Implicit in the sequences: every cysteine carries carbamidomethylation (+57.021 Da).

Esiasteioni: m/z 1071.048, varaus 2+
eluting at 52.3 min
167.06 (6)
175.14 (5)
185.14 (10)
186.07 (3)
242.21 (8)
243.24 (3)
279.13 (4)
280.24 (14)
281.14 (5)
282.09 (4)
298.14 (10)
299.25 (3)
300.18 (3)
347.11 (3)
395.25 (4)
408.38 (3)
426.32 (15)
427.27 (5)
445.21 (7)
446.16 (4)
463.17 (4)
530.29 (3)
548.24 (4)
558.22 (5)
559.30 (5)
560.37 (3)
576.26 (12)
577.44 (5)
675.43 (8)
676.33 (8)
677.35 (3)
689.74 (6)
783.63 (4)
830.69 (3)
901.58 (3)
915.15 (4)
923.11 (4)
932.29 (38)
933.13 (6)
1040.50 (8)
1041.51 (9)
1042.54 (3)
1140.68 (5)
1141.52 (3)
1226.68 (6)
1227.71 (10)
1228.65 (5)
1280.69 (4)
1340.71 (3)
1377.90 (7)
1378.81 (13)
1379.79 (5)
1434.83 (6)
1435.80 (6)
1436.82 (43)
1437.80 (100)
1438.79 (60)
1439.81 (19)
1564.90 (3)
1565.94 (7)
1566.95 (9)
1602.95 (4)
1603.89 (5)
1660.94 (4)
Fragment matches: 175.14 = y1 +R | 676.33 = y6 | 1041.51 = y9 +SYD | 1140.68 = y10 +V | 1227.71 = y11 +S | 1340.71 = y12 +L | 1437.80 = y13 +P | 1565.94 = y14 +K | 932.29 = y17++ +PSL | 279.13 = b2 +YD | 463.17 = b4 +PS | 576.26 = b5 +L | 530.29 = y5-NH3 | 1660.94 = y15-H2O | 445.21 = b4-H2O | 558.22 = b5-H2O | 548.24 = a5 | 1566.95 = a14 | 577.44 = b5 iso1 | 677.35 = y6 iso1 | 1042.54 = y9 iso1 | 1141.52 = y10 iso1 | 1228.65 = y11 iso1 | 1438.79 = y13 iso1
Proposed peptide: YDPSLKPLSVSYDQ(deam)ATSLR, probability 60%
Neutral mass: 2140.081 Da

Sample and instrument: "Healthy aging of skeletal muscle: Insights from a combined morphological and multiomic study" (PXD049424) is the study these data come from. organism=Homo sapiens. Recorded for this sample: material: skeletal muscle biopsy; clinical group: healthy (no neuromuscular disorder); extract: whole tissue protein lysate, tryptic digest. enzyme=trypsin. Precursors were fragmented using HCD; instrument: Orbitrap Fusion Lumos. Fragments were measured at unit resolution, so match them within 0.5 m/z.